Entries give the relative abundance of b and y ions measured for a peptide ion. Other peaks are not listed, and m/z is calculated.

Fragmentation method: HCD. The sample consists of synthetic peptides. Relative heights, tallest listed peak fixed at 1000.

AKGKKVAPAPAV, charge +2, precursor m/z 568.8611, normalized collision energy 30
m/z 200.139 | ab 160 | ion b2
m/z 286.176 | ab 1000 | ion y3
m/z 390.758 | ab 90 | ion b8++
m/z 426.277 | ab 170 | ion b9++
m/z 454.266 | ab 80 | ion y5
m/z 474.803 | ab 320 | ion b10++
m/z 510.322 | ab 580 | ion b11++
m/z 525.303 | ab 110 | ion y6
m/z 533.343 | ab 70 | ion y11++
m/z 612.419 | ab 100 | ion b6
m/z 683.456 | ab 130 | ion b7
m/z 752.466 | ab 70 | ion y8
m/z 780.509 | ab 60 | ion b8
m/z 851.546 | ab 910 | ion b9
m/z 937.583 | ab 230 | ion y10

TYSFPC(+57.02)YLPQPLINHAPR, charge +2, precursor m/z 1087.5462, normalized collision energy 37
m/z 175.119 | ab 30 | ion y1
m/z 265.118 | ab 200 | ion b2
m/z 272.172 | ab 90 | ion y2
m/z 343.209 | ab 50 | ion y3
m/z 352.150 | ab 90 | ion b3
m/z 480.268 | ab 60 | ion y4
m/z 571.825 | ab 20 | ion y10++
m/z 594.311 | ab 90 | ion y5
m/z 707.395 | ab 40 | ion y6
m/z 820.479 | ab 20 | ion y7
m/z 917.532 | ab 290 | ion y8
m/z 1045.590 | ab 40 | ion y9
m/z 1142.643 | ab 1000 | ion y10
m/z 1255.727 | ab 160 | ion y11
m/z 1418.790 | ab 70 | ion y12
m/z 1578.821 | ab 40 | ion y13
m/z 1675.874 | ab 180 | ion y14

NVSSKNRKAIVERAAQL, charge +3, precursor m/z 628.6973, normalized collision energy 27
m/z 132.102 | ab 20 | ion y1
m/z 214.119 | ab 160 | ion b2
m/z 301.151 | ab 20 | ion b3
m/z 457.762 | ab 50 | ion b8++
m/z 493.281 | ab 40 | ion b9++
m/z 549.823 | ab 50 | ion b10++
m/z 558.336 | ab 80 | ion y5
m/z 599.357 | ab 30 | ion b11++
m/z 663.878 | ab 10 | ion b12++
m/z 684.907 | ab 70 | ion y12++
m/z 687.378 | ab 40 | ion y6
m/z 748.955 | ab 60 | ion y13++
m/z 786.447 | ab 60 | ion y7
m/z 792.471 | ab 140 | ion y14++
m/z 812.966 | ab 20 | ion b15++
m/z 835.987 | ab 1000 | ion y15++
m/z 876.995 | ab 30 | ion b16++
m/z 885.521 | ab 30 | ion y16++
m/z 899.531 | ab 50 | ion y8
m/z 970.568 | ab 30 | ion y9

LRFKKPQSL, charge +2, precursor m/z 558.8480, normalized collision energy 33
m/z 132.102 | ab 50 | ion y1
m/z 219.134 | ab 70 | ion y2
m/z 270.192 | ab 80 | ion b2
m/z 337.229 | ab 50 | ion b5++
m/z 347.193 | ab 50 | ion y3
m/z 385.755 | ab 60 | ion b6++
m/z 444.245 | ab 400 | ion y4
m/z 449.785 | ab 360 | ion b7++
m/z 493.301 | ab 390 | ion b8++
m/z 502.306 | ab 600 | ion y8++
m/z 545.356 | ab 230 | ion b4
m/z 572.340 | ab 60 | ion y5
m/z 673.451 | ab 1000 | ion b5
m/z 847.504 | ab 80 | ion y7

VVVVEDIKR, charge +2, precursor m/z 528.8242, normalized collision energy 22
m/z 175.119 | ab 60 | ion y1
m/z 199.144 | ab 580 | ion b2
m/z 298.213 | ab 270 | ion b3
m/z 303.214 | ab 20 | ion y2
m/z 380.222 | ab 60 | ion y6++
m/z 397.281 | ab 60 | ion b4
m/z 416.298 | ab 40 | ion y3
m/z 429.756 | ab 1000 | ion y7++
m/z 479.290 | ab 220 | ion y8++
m/z 526.324 | ab 20 | ion b5
m/z 531.325 | ab 90 | ion y4
m/z 641.350 | ab 30 | ion b6
m/z 660.367 | ab 270 | ion y5
m/z 754.435 | ab 20 | ion b7
m/z 759.436 | ab 410 | ion y6
m/z 858.504 | ab 710 | ion y7
m/z 957.573 | ab 20 | ion y8

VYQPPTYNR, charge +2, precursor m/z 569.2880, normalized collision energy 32
m/z 175.119 | ab 20 | ion y1
m/z 263.139 | ab 160 | ion b2
m/z 289.162 | ab 30 | ion y2
m/z 325.666 | ab 130 | ion y5++
m/z 374.193 | ab 350 | ion y6++
m/z 391.198 | ab 60 | ion b3
m/z 452.225 | ab 30 | ion y3
m/z 553.273 | ab 40 | ion y4
m/z 650.326 | ab 260 | ion y5
m/z 747.378 | ab 1000 | ion y6
m/z 875.437 | ab 90 | ion y7

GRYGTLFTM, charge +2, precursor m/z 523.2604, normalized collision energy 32
m/z 150.058 | ab 690 | ion y1
m/z 214.130 | ab 40 | ion b2
m/z 251.106 | ab 850 | ion y2
m/z 324.677 | ab 30 | ion b6++
m/z 377.193 | ab 10 | ion b3
m/z 398.174 | ab 20 | ion y3
m/z 434.215 | ab 20 | ion b4
m/z 448.735 | ab 80 | ion b8++
m/z 535.262 | ab 170 | ion b5
m/z 648.346 | ab 870 | ion b6
m/z 795.415 | ab 1000 | ion b7
m/z 896.462 | ab 270 | ion b8

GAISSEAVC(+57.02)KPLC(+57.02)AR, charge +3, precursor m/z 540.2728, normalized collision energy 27
m/z 129.066 | ab 30 | ion b2
m/z 175.119 | ab 10 | ion y1
m/z 242.150 | ab 50 | ion b3
m/z 329.182 | ab 30 | ion b4
m/z 452.728 | ab 30 | ion y7++
m/z 502.262 | ab 30 | ion y8++
m/z 537.781 | ab 90 | ion y9++
m/z 602.302 | ab 80 | ion y10++
m/z 616.324 | ab 110 | ion y5
m/z 645.818 | ab 310 | ion y11++
m/z 689.334 | ab 1000 | ion y12++
m/z 744.419 | ab 30 | ion y6
m/z 745.876 | ab 180 | ion y13++
m/z 904.449 | ab 60 | ion y7
m/z 1003.518 | ab 10 | ion y8

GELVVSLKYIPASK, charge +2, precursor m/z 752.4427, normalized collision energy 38
m/z 147.113 | ab 110 | ion y1
m/z 187.071 | ab 480 | ion b2
m/z 234.145 | ab 350 | ion y2
m/z 300.155 | ab 800 | ion b3
m/z 305.182 | ab 100 | ion y3
m/z 399.224 | ab 190 | ion b4
m/z 402.235 | ab 1000 | ion y4
m/z 403.742 | ab 30 | ion y7++
m/z 498.292 | ab 30 | ion b5
m/z 503.800 | ab 30 | ion y9++
m/z 515.319 | ab 140 | ion y5
m/z 553.334 | ab 40 | ion y10++
m/z 585.324 | ab 30 | ion b6
m/z 602.869 | ab 10 | ion y11++
m/z 659.411 | ab 10 | ion y12++
m/z 678.382 | ab 100 | ion y6
m/z 679.390 | ab 30 | ion b13++
m/z 698.408 | ab 20 | ion b7
m/z 806.477 | ab 80 | ion y7
m/z 919.561 | ab 40 | ion y8
m/z 989.567 | ab 80 | ion b9
m/z 1006.593 | ab 110 | ion y9
m/z 1102.651 | ab 20 | ion b10
m/z 1105.662 | ab 70 | ion y10
m/z 1204.730 | ab 20 | ion y11

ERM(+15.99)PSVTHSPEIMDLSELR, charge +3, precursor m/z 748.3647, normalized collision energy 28
m/z 175.119 | ab 59 | ion y1
m/z 288.203 | ab 235 | ion y2
m/z 477.727 | ab 412 | ion b8++
m/z 504.278 | ab 59 | ion y4
m/z 521.243 | ab 1000 | ion b9++
m/z 601.808 | ab 412 | ion y10++
m/z 617.362 | ab 177 | ion y5
m/z 634.290 | ab 177 | ion b11++
m/z 645.324 | ab 118 | ion y11++
m/z 690.832 | ab 118 | ion b12++
m/z 713.853 | ab 59 | ion y12++
m/z 716.340 | ab 118 | ion b6
m/z 732.389 | ab 177 | ion y6
m/z 813.866 | ab 118 | ion b14++
m/z 817.387 | ab 177 | ion b7
m/z 863.429 | ab 294 | ion y7
m/z 954.446 | ab 118 | ion b8
m/z 976.513 | ab 177 | ion y8
m/z 978.445 | ab 118 | ion b17++
m/z 1041.478 | ab 177 | ion b9
m/z 1202.609 | ab 824 | ion y10
m/z 1289.641 | ab 177 | ion y11

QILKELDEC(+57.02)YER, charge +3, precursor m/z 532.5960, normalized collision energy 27
m/z 175.119 | ab 240 | ion y1
m/z 234.116 | ab 80 | ion y3++
m/z 242.150 | ab 170 | ion b2
m/z 304.162 | ab 330 | ion y2
m/z 314.131 | ab 150 | ion y4++
m/z 436.166 | ab 40 | ion y6++
m/z 467.225 | ab 950 | ion y3
m/z 492.708 | ab 40 | ion y7++
m/z 621.277 | ab 480 | ion y9++
m/z 627.255 | ab 920 | ion y4
m/z 677.819 | ab 1000 | ion y10++
m/z 725.456 | ab 30 | ion b6
m/z 734.361 | ab 100 | ion y11++
m/z 756.298 | ab 520 | ion y5
m/z 871.325 | ab 420 | ion y6
m/z 984.409 | ab 130 | ion y7
m/z 1113.452 | ab 200 | ion y8

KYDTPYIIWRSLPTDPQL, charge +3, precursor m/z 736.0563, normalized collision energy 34
m/z 132.102 | ab 320 | ion y1
m/z 260.160 | ab 190 | ion y2
m/z 292.166 | ab 150 | ion b2
m/z 357.213 | ab 1000 | ion y3
m/z 407.193 | ab 280 | ion b3
m/z 441.224 | ab 10 | ion b7++
m/z 472.240 | ab 70 | ion y4
m/z 497.766 | ab 10 | ion b8++
m/z 508.240 | ab 260 | ion b4
m/z 605.293 | ab 70 | ion b5
m/z 663.364 | ab 20 | ion y11++
m/z 668.856 | ab 80 | ion b10++
m/z 670.341 | ab 270 | ion y6
m/z 712.372 | ab 160 | ion b11++
m/z 768.356 | ab 150 | ion b6
m/z 768.914 | ab 340 | ion b12++
m/z 817.440 | ab 40 | ion b13++
m/z 867.964 | ab 80 | ion b14++
m/z 881.440 | ab 170 | ion b7
m/z 925.478 | ab 980 | ion b15++
m/z 974.004 | ab 30 | ion b16++
m/z 994.524 | ab 70 | ion b8
m/z 1038.033 | ab 40 | ion b17++

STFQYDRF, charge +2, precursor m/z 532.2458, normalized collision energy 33
m/z 166.086 | ab 20 | ion y1
m/z 189.087 | ab 180 | ion b2
m/z 322.187 | ab 240 | ion y2
m/z 364.672 | ab 20 | ion y5++
m/z 437.214 | ab 180 | ion y3
m/z 438.206 | ab 50 | ion y6++
m/z 600.278 | ab 1000 | ion y4
m/z 728.336 | ab 910 | ion y5
m/z 875.405 | ab 730 | ion y6
m/z 976.452 | ab 20 | ion y7